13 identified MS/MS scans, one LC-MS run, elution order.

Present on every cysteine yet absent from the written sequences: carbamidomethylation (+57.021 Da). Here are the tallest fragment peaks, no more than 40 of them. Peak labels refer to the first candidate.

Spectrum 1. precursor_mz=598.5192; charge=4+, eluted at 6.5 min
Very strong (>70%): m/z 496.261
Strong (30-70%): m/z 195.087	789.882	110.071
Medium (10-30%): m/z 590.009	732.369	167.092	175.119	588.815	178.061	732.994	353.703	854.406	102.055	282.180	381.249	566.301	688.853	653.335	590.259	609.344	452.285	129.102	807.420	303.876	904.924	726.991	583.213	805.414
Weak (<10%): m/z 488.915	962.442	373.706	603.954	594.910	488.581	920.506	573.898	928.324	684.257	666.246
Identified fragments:
175.119	y(1)
496.261	y(4)
609.344	y(5)
373.706	y(6)(2+)
588.815	y(9)(2+)
653.335	y(10)(2+)
688.853	y(11)(2+)
732.369	y(12)(2+)
488.581	y(12)(3+)
789.882	y(13)(2+)
854.406	y(14)(2+)
904.924	y(15)(2+)
962.442	y(16)(2+)
732.994	y(19)(3+)
195.087	b(2)
583.213	b(6)
684.257	b(7)
928.324	b(9)
594.910	b(16)(3+)
666.246	b(7)-H2O
167.092	a(2)
102.055	imm E
110.071	imm H
488.915	y(12)(3+) isotope
Rank 1: GHGSEDTEDSAEHRHHLPSHR (99%)
Chemical formula: C96H143N37O36
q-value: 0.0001
Protein match: Sarcoplasmic reticulum histidine-rich calcium-binding protein (HRC, P23327)
Taxon: Homo sapiens
Measured neutral mass: 2390.048 Da

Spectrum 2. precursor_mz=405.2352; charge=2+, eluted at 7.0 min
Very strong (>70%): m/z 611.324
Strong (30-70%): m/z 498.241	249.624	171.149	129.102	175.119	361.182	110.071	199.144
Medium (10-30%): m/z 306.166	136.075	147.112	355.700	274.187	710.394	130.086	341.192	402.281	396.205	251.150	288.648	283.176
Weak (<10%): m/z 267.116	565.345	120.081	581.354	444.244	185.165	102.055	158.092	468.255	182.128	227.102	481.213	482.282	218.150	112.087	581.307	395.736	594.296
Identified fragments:
175.119	y(1)
361.182	y(3)
498.241	y(4)
249.624	y(4)(2+)
611.324	y(5)
306.166	y(5)(2+)
710.394	y(6)
355.700	y(6)(2+)
199.144	b(2)
158.092	y(1)-NH3
481.213	y(4)-NH3
594.296	y(5)-NH3
171.149	a(2)
251.150	int(LH)
102.055	imm E
110.071	imm H
112.087	imm R-NH3
Rank 1: VVLHGER (99%)
Chemical formula: C35H60N12O10
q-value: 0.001
Protein match: Deoxyribonuclease-1-like 1 (DNASE1L1, P49184)
Taxon: Homo sapiens
Measured neutral mass: 808.456 Da

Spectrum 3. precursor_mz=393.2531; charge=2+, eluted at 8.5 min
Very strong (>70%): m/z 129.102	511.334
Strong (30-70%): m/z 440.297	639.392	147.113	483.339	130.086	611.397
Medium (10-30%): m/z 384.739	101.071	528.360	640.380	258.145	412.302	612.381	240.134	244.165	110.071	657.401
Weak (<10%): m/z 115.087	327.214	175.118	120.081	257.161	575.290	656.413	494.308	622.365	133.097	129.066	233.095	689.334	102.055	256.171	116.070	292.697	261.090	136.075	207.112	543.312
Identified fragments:
147.113	y(1)
327.214	b(3)
440.297	b(4)
511.334	b(5)
256.171	b(5)(2+)
639.392	b(6)
129.102	y(1)-H2O
130.086	y(1)-NH3
257.161	y(2)-H2O
258.145	y(2)-NH3
494.308	b(5)-NH3
622.365	b(6)-NH3
412.302	a(4)
483.339	a(5)
611.397	a(6)
384.739	precursor-NH3(2+)
101.071	imm Q
Rank 1: RLGLAQK (99%)
Chemical formula: C34H64N12O9
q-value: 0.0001
Measured neutral mass: 784.492 Da

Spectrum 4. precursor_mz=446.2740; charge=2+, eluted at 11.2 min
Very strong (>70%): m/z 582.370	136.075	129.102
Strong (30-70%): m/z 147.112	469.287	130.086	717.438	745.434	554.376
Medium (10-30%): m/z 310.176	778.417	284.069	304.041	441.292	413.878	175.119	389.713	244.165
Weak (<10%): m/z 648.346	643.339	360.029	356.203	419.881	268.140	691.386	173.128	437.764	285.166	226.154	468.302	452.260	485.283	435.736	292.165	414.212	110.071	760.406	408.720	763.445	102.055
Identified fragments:
147.112	y(1)
310.176	y(2)
285.166	b(2)
356.203	b(3)
469.287	b(4)
582.370	b(5)
745.434	b(6)
129.102	y(1)-H2O
130.086	y(1)-NH3
292.165	y(2)-H2O
268.140	b(2)-NH3
452.260	b(4)-NH3
441.292	a(4)
554.376	a(5)
717.438	a(6)
437.764	precursor-NH3(2+)
136.075	imm Y
Rank 1: QRAILYK (95%)
Chemical formula: C41H70N12O10
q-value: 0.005
Protein match: Large ribosomal subunit protein eL8 (RPL7A, P62424)
Taxon: Homo sapiens
Measured neutral mass: 890.533 Da

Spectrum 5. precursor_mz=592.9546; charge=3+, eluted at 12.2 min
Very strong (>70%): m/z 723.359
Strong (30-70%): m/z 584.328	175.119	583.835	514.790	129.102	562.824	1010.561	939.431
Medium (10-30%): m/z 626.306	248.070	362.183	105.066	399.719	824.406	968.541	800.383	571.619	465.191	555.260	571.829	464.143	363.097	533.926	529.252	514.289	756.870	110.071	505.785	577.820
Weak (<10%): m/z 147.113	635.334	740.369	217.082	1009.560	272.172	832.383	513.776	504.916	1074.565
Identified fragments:
175.119	y(1)
272.172	y(2)
399.719	y(8)(2+)
513.776	y(10)(2+)
577.820	y(11)(2+)
635.334	y(12)(2+)
832.383	y(15)(2+)
555.260	y(15)(3+)
800.383	y(15)-CH4SO(2+)
571.619	precursor-CH4SO(3+)
Rank 1: ISCM(ox)DKLDAGGGQRPR (90%)
Chemical formula: C70H121N25O25S2
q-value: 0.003
Protein match: 2-aminoethanethiol dioxygenase (ADO, Q96SZ5)
Taxon: Homo sapiens
Measured neutral mass: 1775.842 Da
Likely interfering peptide: SCDTPPPCPR (2+, m/z 593.75): b(2) 248.070, b(3) 363.097, b(4) 464.143, y(4) 529.252, y(5) 626.306, y(6) 723.359, y(7) 824.406, y(8) 939.431

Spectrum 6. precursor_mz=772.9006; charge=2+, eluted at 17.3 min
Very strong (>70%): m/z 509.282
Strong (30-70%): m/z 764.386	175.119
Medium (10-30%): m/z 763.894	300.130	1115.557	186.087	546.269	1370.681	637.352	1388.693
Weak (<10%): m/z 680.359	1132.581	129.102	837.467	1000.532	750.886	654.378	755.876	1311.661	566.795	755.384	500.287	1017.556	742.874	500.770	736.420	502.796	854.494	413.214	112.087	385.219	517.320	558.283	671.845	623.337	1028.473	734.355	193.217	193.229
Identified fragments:
175.119	y(1)
517.320	y(4)
654.378	y(5)
854.494	y(7)
1017.556	y(8)
509.282	y(8)(2+)
1132.581	y(9)
566.795	y(9)(2+)
623.337	y(10)(2+)
680.359	y(11)(2+)
186.087	b(2)
300.130	b(3)
413.214	b(4)
1028.473	b(9)
1370.681	b(12)
637.352	y(5)-NH3
736.420	y(6)-NH3
837.467	y(7)-NH3
1000.532	y(8)-NH3
500.770	y(8)-NH3(2+)
1115.557	y(9)-NH3
558.283	y(9)-NH3(2+)
671.845	y(11)-NH3(2+)
385.219	a(4)
763.894	precursor-H2O(2+)
764.386	precursor-NH3(2+)
112.087	imm R-NH3
Rank 1: ANNIDYTVHSVRR (99%)
Chemical formula: C65H105N23O21
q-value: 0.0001
Protein match: Tripeptidyl-peptidase 2 (TPP2, P29144)
Taxon: Homo sapiens
Measured neutral mass: 1543.787 Da

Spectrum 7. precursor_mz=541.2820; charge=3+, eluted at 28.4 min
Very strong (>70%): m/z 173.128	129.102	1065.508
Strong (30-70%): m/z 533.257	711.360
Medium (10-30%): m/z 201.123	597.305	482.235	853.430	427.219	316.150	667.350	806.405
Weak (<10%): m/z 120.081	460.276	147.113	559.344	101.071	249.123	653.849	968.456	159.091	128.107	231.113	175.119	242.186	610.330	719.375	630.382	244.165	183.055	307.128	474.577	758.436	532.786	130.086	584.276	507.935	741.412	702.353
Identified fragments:
175.119	y(1)
482.235	y(4)
610.330	y(5)
667.350	y(6)
853.430	y(7)
427.219	y(7)(2+)
968.456	y(8)
1065.508	y(9)
533.257	y(9)(2+)
597.305	y(10)(2+)
653.849	y(11)(2+)
711.360	y(12)(2+)
474.577	y(12)(3+)
201.123	b(2)
316.150	b(3)
702.353	y(12)-H2O(2+)
173.128	a(2)
242.186	int(LK)
159.091	imm W
Rank 1: TVDLKPDWGKGYSR (99%)
Chemical formula: C73H112N20O22
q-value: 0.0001
Protein match: Stress-induced-phosphoprotein 1 (STIP1, P31948)
Taxon: Homo sapiens
Measured neutral mass: 1620.824 Da

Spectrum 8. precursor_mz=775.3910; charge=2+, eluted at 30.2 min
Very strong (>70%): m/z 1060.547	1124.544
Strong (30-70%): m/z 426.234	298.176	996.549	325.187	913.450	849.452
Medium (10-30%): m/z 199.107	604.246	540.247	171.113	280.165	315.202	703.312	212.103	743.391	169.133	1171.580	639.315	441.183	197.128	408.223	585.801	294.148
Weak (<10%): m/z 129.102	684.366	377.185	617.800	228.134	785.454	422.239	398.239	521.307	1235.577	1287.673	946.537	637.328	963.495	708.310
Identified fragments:
294.148	y(2)
441.183	y(3)
604.246	y(4)
703.312	y(5)
913.450	y(7)
1124.544	y(9)
199.107	b(2)
298.176	b(3)
426.234	b(4)
637.328	b(6)
946.537	b(9)
129.102	y(1)-H2O
377.185	y(3)-CH4SO
540.247	y(4)-CH4SO
639.315	y(5)-CH4SO
849.452	y(7)-CH4SO
963.495	y(8)-CH4SO
1060.547	y(9)-CH4SO
1235.577	y(10)-NH3
1287.673	y(11)-CH4SO
280.165	b(3)-H2O
408.223	b(4)-H2O
171.113	a(2)
398.239	a(4)
743.391	precursor-CH4SO(2+)
169.133	int(PV-CO)
197.128	int(PV)
212.103	int(PN)
228.134	int(VQ)
325.187	int(PVQ)
422.239	int(PVQP)
521.307	int(PNPIV)
684.366	int(PNPIVY)
Rank 1: TPVQPNPIVYM(ox)M(ox)K (99%)
Chemical formula: C69H112N16O20S2
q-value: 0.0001
Protein match: NADH dehydrogenase [ubiquinone] 1 beta subcomplex subunit 10 (NDUFB10, O96000)
Taxon: Homo sapiens
Measured neutral mass: 1548.767 Da

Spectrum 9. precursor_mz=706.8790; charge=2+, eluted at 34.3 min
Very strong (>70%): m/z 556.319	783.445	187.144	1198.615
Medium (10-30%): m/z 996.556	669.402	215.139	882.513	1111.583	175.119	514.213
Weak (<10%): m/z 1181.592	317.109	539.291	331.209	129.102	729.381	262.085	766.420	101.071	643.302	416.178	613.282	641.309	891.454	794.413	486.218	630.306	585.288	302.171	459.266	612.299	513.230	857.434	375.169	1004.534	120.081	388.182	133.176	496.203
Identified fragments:
175.119	y(1)
331.209	y(3)
459.266	y(4)
556.319	y(5)
669.402	y(6)
783.445	y(7)
882.513	y(8)
996.556	y(9)
1111.583	y(10)
1198.615	y(11)
215.139	b(2)
302.171	b(3)
630.306	b(6)
857.434	b(8)
539.291	y(5)-NH3
766.420	y(7)-NH3
1181.592	y(11)-NH3
513.230	b(5)-H2O
514.213	b(5)-NH3
612.299	b(6)-H2O
613.282	b(6)-NH3
187.144	a(2)
317.109	int(SDN)
416.178	int(SDNV)
101.071	imm Q
Rank 1: TLSDNVNLPQGVR (99%)
Chemical formula: C59H101N19O21
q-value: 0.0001
Protein match: Serine/threonine-protein kinase DCLK1 (DCLK1, O15075)
Taxon: Homo sapiens
Measured neutral mass: 1411.743 Da

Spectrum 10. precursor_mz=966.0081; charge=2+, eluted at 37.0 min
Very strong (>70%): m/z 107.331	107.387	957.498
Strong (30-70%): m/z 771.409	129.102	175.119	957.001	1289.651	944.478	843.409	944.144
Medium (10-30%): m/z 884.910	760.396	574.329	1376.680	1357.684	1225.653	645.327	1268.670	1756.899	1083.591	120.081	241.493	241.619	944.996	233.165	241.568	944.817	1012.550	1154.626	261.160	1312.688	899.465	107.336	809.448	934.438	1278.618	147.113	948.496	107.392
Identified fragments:
175.119	y(1)
574.329	y(5)
760.396	y(7)
771.409	y(14)(2+)
261.160	b(2)
1357.684	b(12)
1756.899	b(16)
899.465	y(8)-NH3
1012.550	y(9)-NH3
1083.591	y(10)-NH3
1154.626	y(11)-NH3
1268.670	y(12)-NH3
233.165	a(2)
957.001	precursor-H2O(2+)
957.498	precursor-NH3(2+)
120.081	imm F
Rank 1: FLEQQNAALRGELSQAR (90%)
Chemical formula: C82H135N27O27
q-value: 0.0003
Protein match: Peripherin (PRPH, P41219)
Taxon: Homo sapiens
Measured neutral mass: 1930.002 Da

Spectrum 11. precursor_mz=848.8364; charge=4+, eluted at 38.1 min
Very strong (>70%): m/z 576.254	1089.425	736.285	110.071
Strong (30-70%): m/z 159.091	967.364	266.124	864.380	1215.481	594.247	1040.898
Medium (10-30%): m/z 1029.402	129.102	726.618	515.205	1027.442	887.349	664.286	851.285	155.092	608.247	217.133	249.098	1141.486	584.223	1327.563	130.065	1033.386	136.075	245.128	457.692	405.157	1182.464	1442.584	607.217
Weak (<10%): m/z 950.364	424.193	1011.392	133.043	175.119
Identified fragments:
175.119	y(1)
576.254	y(5)
736.285	y(6)
864.380	y(7)
1027.442	y(8)
1141.486	y(9)
1327.563	y(10)
664.286	y(10)(2+)
1442.584	y(11)
887.349	y(14)(2+)
967.364	y(15)(2+)
1040.898	y(16)(2+)
1089.425	y(17)(2+)
726.618	y(17)(3+)
1182.464	y(18)(2+)
266.124	b(2)
424.193	b(4)
584.223	b(5)
457.692	b(8)(2+)
1029.402	b(9)
515.205	b(9)(2+)
1215.481	b(10)
608.247	b(10)(2+)
1033.386	b(17)(2+)
249.098	b(2)-NH3
1011.392	b(9)-H2O
217.133	int(PF-CO)
245.128	int(PF)
405.157	int(PFC)
607.217	int(PFCSD)
110.071	imm H
133.043	imm C(cam)
136.075	imm Y
159.091	imm W
Rank 1: HQSACKDSDWPFCSDEDWNYKCPSGCR (99%)
Chemical formula: C141H198N42O49S4
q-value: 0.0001
Protein match: Fibrinogen alpha chain (FGA, P02671)
Taxon: Homo sapiens
Measured neutral mass: 3391.316 Da

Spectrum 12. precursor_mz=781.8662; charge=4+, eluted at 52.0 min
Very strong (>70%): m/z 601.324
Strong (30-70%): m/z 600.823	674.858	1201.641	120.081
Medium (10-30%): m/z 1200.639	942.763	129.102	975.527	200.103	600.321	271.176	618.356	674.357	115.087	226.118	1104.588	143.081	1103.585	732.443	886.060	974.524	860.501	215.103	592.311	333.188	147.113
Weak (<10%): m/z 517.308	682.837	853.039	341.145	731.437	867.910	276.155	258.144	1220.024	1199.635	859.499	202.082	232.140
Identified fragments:
147.113	y(1)
276.155	y(2)
682.837	y(11)(2+)
867.910	y(15)(2+)
853.039	y(21)(3+)
886.060	y(22)(3+)
942.763	y(24)(3+)
143.081	b(2)
200.103	b(3)
129.102	y(1)-H2O
258.144	y(2)-H2O
115.087	a(2)
120.081	imm F
Rank 1: AAGVGLVDCHCHLSAPDFDRDLDDVLEK (90%)
Chemical formula: C132H206N38O46S2
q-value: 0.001
Protein match: Deoxyribonuclease TATDN3 (TATDN3, Q17R31)
Taxon: Homo sapiens
Measured neutral mass: 3123.436 Da
Likely interfering peptide: VDFPQDQLTALTGR (2+, m/z 780.90): b(2) 215.103, y(2) 232.140, y(3) 333.188, y(5) 517.308, y(6) 618.356, y(7) 731.437, y(8) 859.499, y(9) 974.524, y(11) 1199.635

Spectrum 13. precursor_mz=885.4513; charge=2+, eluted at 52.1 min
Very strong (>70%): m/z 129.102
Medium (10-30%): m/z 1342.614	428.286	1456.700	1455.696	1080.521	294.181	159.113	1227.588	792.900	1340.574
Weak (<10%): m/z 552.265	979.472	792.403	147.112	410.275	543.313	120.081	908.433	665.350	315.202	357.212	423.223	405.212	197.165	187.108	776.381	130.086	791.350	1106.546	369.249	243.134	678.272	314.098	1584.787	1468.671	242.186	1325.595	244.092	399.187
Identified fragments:
147.112	y(1)
294.181	y(2)
423.223	y(3)
552.265	y(4)
665.350	y(5)
908.433	y(7)
979.472	y(8)
1080.521	y(9)
1227.588	y(10)
1342.614	y(11)
1455.696	y(12)
792.403	y(13)(2+)
187.108	b(2)
315.202	b(3)
428.286	b(4)
543.313	b(5)
129.102	y(1)-H2O
130.086	y(1)-NH3
405.212	y(3)-H2O
776.381	y(6)-NH3
1325.595	y(11)-NH3
410.275	b(4)-H2O
159.113	a(2)
242.186	int(KI)
243.134	int(IE)
244.092	int(DQ)
357.212	int(KID)
120.081	imm F
792.900	y(13)(2+) isotope
1456.700	y(12) isotope
Rank 1: SVKIDFTADQIEEFK (99%)
Chemical formula: C80H124N18O27
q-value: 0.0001
Protein match: Myosin light chain 4 (MYL4, P12829)
Taxon: Homo sapiens
Measured neutral mass: 1768.888 Da

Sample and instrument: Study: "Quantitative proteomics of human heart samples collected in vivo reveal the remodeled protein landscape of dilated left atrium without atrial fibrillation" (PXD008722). Species: Homo sapiens. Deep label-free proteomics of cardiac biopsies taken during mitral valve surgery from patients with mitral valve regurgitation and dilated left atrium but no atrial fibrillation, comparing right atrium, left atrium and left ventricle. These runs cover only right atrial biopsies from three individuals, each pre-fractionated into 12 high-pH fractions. Experimental condition: material: right atrium biopsy; clinical group: mitral valve regurgitation; fraction: 9. Protein digestion was performed with trypsin. Measured on Q Exactive (HCD).